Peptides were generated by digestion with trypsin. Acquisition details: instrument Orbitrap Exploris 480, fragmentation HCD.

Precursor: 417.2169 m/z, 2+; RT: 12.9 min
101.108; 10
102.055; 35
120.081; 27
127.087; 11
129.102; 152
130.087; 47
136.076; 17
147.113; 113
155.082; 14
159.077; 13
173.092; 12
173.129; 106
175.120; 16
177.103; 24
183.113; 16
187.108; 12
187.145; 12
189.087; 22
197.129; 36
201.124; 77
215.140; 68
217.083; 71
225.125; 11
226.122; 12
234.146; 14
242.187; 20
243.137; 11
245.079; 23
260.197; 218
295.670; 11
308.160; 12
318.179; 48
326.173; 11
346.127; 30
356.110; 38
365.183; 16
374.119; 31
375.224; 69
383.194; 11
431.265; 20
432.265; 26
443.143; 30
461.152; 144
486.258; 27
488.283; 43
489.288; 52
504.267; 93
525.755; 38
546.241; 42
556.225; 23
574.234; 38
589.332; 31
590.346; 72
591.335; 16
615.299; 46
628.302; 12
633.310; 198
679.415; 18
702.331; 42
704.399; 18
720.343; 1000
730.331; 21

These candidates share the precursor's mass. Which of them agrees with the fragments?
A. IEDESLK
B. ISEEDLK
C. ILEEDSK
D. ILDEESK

(B)

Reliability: 0.99
Peak labels: y6 = 720.343, y2 = 260.197, y5 = 633.310, y1-H2O = 129.102, int. SEED = 461.152, y1 = 147.113, a2 = 173.129, y4 = 504.267, b2 = 201.124, int. SE = 217.083, y3 = 375.224, y1-NH3 = 130.087, y5-H2O = 615.299, y6-H2O = 702.331, a5 = 546.241, int. EED-H2O = 356.110, b5 = 574.234, E immonium = 102.055, int. EED = 374.119, int. SEE = 346.127, y4-H2O = 486.258, b5-H2O = 556.225, int. ED = 245.079, int. SE-CO = 189.087, y2-H2O = 242.187, b2-H2O = 183.113, K immonium = 101.108
Probably co-isolated: ELTGLGNK [z=2] - b2 = 243.137, y3 = 318.179, y4 = 431.265, y5 = 488.283, y6 = 589.332